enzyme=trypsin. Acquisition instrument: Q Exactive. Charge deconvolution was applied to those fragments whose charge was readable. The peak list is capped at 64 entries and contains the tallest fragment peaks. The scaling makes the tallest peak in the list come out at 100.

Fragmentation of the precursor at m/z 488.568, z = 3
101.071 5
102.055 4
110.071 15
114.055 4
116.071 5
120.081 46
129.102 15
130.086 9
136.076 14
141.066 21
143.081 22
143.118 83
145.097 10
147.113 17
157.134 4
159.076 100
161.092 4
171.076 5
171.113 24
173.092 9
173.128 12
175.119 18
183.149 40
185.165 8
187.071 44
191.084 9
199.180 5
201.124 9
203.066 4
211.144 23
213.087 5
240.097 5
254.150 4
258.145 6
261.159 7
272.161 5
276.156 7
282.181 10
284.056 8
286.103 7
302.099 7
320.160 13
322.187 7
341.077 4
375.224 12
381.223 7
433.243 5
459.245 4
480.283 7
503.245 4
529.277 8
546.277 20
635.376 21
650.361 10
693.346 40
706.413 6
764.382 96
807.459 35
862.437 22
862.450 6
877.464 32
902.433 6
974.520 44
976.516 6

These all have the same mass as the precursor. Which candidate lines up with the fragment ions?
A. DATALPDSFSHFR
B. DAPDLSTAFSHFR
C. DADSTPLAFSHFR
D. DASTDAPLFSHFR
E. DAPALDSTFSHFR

C, namely DADSTPLAFSHFR.

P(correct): 0.99
Peak labels: [(175.12, "y1"), (322.19, "y2"), (459.25, "y3"), (546.28, "y4"), (693.35, "y5"), (764.38, "y6"), (877.46, "y7"), (974.52, "y8"), (187.07, "b2"), (302.10, "b3"), (529.28, "y9-H2O++"), (159.08, "a2"), (183.15, "int. PL-CO"), (203.07, "int. DS"), (211.14, "int. PL"), (282.18, "int. PLA"), (110.07, "immonium H"), (120.08, "immonium F")]